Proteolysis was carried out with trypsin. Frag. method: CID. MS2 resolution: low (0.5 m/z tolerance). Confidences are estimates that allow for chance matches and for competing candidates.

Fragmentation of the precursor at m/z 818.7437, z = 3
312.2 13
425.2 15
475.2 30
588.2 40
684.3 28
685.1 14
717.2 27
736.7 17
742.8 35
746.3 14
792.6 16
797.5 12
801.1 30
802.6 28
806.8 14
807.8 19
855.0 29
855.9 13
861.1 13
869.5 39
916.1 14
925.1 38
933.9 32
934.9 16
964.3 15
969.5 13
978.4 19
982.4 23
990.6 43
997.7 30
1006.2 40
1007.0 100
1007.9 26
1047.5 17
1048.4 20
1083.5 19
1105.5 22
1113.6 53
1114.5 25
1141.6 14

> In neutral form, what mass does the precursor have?
Neutral mass: 2453.209 Da; formula: (m/z − 1.00728) × 3.

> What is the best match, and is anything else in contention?
DITLGFVDLLRDDYTEIDANR, 0.99

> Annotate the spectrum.
1007.0 (y17^2); 1113.6 (y19^2); 990.6 (b17^2); 588.2 (y5); 869.5 (b15^2); 925.1 (b16-H2O^2); 742.8 (y19^3); 933.9 (b16^2); 475.2 (y4); 855.0 (y14^2); 684.3 (y11^2); 717.2 (y6); 1048.4 (b18^2); 1083.5 (b19^2); 978.4 (y16^2); 964.3 (y8-NH3); 425.2 (b4-H2O); 746.3 (b7); 312.2 (b3-H2O); 797.5 (y13^2)

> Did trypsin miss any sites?
Cleavage was missed after R11, for a total of 1.

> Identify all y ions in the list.
y4, y5, y6, y11, y13, y14, y16, y17 and y19.

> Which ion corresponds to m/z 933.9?
Peak m/z 933.9 -> b16^2: the first 16 residues (DITLGFVDLLRDDYTE), charge 2+.